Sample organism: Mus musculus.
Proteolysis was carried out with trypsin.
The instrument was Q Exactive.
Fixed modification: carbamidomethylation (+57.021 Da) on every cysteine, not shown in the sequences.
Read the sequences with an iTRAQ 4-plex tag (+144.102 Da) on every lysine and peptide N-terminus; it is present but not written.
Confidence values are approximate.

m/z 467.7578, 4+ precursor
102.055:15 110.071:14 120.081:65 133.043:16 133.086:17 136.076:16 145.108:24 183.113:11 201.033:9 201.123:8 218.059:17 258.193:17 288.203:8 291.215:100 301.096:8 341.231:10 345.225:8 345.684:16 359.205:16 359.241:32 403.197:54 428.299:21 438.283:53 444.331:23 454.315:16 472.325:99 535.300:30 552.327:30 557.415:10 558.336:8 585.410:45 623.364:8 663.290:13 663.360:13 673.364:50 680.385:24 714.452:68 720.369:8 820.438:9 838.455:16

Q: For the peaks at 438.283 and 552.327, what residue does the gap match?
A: The residue mass of asparagine (N) is 114.043, which matches the gap of 114.044.

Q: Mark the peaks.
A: [(291.215, "y1 +K"), (438.283, "y2 +F"), (552.327, "y3 +N"), (623.364, "y4 +A"), (680.385, "y5 +G"), (838.455, "y7 +GT"), (258.193, "b1 +L"), (359.241, "b2 +T"), (472.325, "b3 +L"), (585.410, "b4 +L"), (714.452, "b5 +E"), (535.300, "y3-NH3"), (663.360, "y5-NH3"), (820.438, "y7-H2O"), (341.231, "b2-H2O"), (454.315, "b3-H2O"), (444.331, "a3"), (557.415, "a4"), (218.059, "internal-GC"), (102.055, "imm(E)"), (120.081, "imm(F)"), (133.043, "imm(C(cam))"), (145.108, "tag ion")]

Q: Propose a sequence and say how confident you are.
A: LTLLEVGCGTGANFK
Confidence: 99%